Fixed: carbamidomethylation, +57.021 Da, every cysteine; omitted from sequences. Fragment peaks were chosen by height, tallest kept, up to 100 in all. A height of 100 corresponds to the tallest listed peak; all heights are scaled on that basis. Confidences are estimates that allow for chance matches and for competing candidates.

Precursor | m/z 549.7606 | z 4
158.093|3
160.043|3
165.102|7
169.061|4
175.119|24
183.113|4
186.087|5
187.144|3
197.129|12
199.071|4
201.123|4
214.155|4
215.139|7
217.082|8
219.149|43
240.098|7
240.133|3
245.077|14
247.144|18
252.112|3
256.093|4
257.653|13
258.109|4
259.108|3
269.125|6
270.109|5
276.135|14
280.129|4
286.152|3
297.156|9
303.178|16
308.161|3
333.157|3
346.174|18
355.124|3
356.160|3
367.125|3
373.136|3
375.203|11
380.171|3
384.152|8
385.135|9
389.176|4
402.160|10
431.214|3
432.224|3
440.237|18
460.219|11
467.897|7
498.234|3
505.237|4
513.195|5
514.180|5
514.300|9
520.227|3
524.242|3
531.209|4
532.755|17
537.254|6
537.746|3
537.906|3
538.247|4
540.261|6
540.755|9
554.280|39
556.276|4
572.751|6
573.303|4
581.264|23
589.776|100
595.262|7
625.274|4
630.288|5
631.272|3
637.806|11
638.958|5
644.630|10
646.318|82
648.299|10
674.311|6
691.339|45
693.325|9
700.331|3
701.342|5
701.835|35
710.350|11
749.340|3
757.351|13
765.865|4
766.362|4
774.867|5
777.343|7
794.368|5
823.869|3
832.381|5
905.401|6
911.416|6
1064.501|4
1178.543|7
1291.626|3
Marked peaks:
175.119: y(1)
303.178: y(2)
440.237: y(3)
554.280: y(4)
691.339: y(5)
346.174: y(5)++
1064.501: y(8)
532.755: y(8)++
1178.543: y(9)
589.776: y(9)++
1291.626: y(10)
646.318: y(10)++
431.214: y(10)+++
710.350: y(11)++
774.867: y(12)++
832.381: y(13)++
911.416: y(15)++
247.144: b(2)
375.203: b(3)
432.224: b(4)
648.299: b(6)
777.343: b(7)
905.401: b(8)
158.093: y(1)-NH3
286.152: y(2)-NH3
537.254: y(4)-NH3
674.311: y(5)-NH3
524.242: y(8)-NH3++
581.264: y(9)-NH3++
637.806: y(10)-NH3++
701.342: y(11)-H2O++
701.835: y(11)-NH3++
765.865: y(12)-H2O++
766.362: y(12)-NH3++
823.869: y(13)-NH3++
630.288: b(6)-H2O
631.272: b(6)-NH3
219.149: a(2)
186.087: internal QG
199.071: internal TD-H2O
217.082: internal TD
240.098: internal EQ-H2O
245.077: internal DE
258.109: internal EQ
276.135: internal FQ
333.157: internal FQG
355.124: internal DEQ-H2O
373.136: internal DEQ
380.171: internal NHQ
402.160: internal QGTD
First choice: VFQGTDEQLND(-h2o)LYHNHQR (probable)
Modifications: dehydration on D11
Precursor mass error: -0.5 ppm
Backbone bonds with an ion: 14 of 17
Protein: DNA repair protein RAD50 (RAD50, Q92878)
Protein positions: 296-313
Measured neutral mass: 2195.013 Da
Order not fixed by the main ion series: V1-F2, D11-Y13

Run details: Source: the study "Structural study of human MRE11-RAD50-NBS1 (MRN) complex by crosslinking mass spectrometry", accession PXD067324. The sample was sourced from Homo sapiens. Proteolytic enzyme: trypsin. Acquisition instrument: Orbitrap Exploris 480. The peak lists were processed by MaxQuant, which moves fragments of known charge to their 1+ m/z.